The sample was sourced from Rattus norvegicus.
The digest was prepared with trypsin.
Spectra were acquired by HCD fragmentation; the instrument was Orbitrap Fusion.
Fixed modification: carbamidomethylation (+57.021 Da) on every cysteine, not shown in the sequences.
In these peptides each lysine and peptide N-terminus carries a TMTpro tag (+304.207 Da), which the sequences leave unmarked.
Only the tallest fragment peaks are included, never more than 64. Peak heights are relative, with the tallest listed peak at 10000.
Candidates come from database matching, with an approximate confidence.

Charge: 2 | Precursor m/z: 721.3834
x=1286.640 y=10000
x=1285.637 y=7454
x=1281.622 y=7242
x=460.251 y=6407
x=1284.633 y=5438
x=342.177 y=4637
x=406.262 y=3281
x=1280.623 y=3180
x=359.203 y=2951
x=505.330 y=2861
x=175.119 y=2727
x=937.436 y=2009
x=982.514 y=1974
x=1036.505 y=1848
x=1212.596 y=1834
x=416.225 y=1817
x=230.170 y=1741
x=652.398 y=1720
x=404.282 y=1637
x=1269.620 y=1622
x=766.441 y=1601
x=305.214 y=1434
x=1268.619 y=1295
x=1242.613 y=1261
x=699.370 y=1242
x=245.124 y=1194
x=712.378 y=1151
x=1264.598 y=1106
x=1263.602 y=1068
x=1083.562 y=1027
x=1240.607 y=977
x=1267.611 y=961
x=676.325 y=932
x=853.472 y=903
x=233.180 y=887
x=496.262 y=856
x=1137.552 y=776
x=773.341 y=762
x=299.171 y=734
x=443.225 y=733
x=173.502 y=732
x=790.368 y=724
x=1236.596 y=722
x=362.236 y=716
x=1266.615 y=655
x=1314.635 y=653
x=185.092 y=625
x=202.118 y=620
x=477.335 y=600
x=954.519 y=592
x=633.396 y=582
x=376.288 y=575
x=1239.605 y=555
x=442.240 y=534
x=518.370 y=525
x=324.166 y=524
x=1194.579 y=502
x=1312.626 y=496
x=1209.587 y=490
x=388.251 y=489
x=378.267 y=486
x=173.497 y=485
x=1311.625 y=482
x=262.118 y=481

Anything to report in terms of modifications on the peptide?
None to report.

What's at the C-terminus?
It is arginine (R).

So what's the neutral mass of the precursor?
It comes to 1440.752 Da, via (m/z − 1.00728) × 2.

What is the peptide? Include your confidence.
TVFNSETPSR
Probability correct: 99%

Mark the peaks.
y4 (460.251), y3-NH3 (342.177), b1 (406.262), y3 (359.203), b2 (505.330), y1 (175.119), y8 (937.436), b6 (982.514), y9 (1036.505), b3 (652.398), b4 (766.441), cleaved tag (305.214), y2-NH3 (245.124), precursor-H2O^2 (712.378), b7 (1083.562), y6 (676.325), b5 (853.472), y7-NH3 (773.341), y4-NH3 (443.225), y7 (790.368), a2 (477.335), a6 (954.519), y4-H2O (442.240), a1 (378.267)